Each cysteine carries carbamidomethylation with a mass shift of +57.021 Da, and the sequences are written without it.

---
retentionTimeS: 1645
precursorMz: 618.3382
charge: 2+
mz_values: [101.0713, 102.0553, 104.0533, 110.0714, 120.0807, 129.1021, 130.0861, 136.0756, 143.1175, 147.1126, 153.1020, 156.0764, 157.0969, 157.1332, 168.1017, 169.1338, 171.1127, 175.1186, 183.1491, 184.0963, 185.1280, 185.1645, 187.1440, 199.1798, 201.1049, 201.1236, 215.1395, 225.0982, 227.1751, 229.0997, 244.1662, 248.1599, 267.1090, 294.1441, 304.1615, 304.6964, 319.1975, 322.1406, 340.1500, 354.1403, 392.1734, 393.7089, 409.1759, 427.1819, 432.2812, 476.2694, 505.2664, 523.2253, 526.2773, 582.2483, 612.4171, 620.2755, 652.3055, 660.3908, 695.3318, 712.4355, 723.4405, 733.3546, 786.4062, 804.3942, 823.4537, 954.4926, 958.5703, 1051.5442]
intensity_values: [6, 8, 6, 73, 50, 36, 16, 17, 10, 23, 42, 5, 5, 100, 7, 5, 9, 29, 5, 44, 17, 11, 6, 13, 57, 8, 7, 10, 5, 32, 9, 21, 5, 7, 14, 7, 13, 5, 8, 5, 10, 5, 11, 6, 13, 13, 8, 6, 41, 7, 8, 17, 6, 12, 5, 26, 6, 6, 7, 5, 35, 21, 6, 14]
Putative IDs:
- AIPMYK(succ)IATK, 99%
Modified residues: succinylation on K6
Formula: C57H94N12O16S
Matched intensity: 40%
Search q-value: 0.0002
Protein: V-type proton ATPase subunit E 1 (Atp6v1e1, P50518)
Protein's organism: Mus musculus
Neutral mass: 1234.662 Da
Stretches of unproven order: A1-I2
Labelled peaks: 157.1332 a2 | 526.2773 y8 2+ | 129.1021 y1-H2O | 823.4537 y6 | 147.1126 y1 | 954.4926 y7 | 248.1599 y2 | 620.2755 int. PMYK(succ) | 185.1280 b2 | 136.0756 imm. Y | 130.0861 y1-NH3 | 1051.5442 y8 | 319.1975 y3 | 432.2812 y4 | 660.3908 y5 | 505.2664 int. YK(succ)I | 104.0533 imm. M | 733.3546 int. PMYK(succ)I | 804.3942 b6

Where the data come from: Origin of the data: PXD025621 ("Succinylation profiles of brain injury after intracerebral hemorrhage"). Sample origin: Mus musculus. Recorded for this sample: strain: C57BL/6; material: brain tissue; treatment: sham (saline injection); time: 3 days after surgery; extract: succinyllysine-enriched peptides. Proteins were proteolysed with trypsin. Peptides were fragmented with HCD and the spectra were recorded on Q Exactive HF.